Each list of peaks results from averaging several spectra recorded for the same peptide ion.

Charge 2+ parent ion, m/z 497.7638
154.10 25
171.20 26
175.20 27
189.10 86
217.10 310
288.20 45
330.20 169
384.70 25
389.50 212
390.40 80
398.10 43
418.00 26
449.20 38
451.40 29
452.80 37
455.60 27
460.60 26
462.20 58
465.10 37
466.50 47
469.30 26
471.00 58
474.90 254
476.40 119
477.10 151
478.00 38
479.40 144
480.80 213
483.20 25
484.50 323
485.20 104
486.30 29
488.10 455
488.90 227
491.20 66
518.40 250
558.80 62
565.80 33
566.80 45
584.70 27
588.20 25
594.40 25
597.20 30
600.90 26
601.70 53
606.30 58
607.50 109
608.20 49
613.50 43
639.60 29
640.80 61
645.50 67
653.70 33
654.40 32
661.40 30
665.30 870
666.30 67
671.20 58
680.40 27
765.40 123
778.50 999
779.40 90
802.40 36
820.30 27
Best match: SEIFETLR - 99%
Intensity explained: 51%; Protein match: Mitochondrial fusion and transport protein ugo1 (ugo1, Q9UTF8); Location: 34-41; Organism: Schizosaccharomyces pombe; Residues the ladder does not order: S1-E2
Identified fragments:
175.20,y1
189.10,a2
217.10,b2
288.20,y2
330.20,b3
389.50,y3
390.40,y3 13C
477.10,b4
478.00,b4 13C
518.40,y4
588.20,b5-H2O
606.30,b5
665.30,y5
666.30,y5 13C
778.50,y6
779.40,y6 13C
802.40,b7-H2O
820.30,b7

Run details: The specimen is from Schizosaccharomyces pombe. Precursors were fragmented using CID. Fragment masses are of low resolution, good to about 0.5 m/z.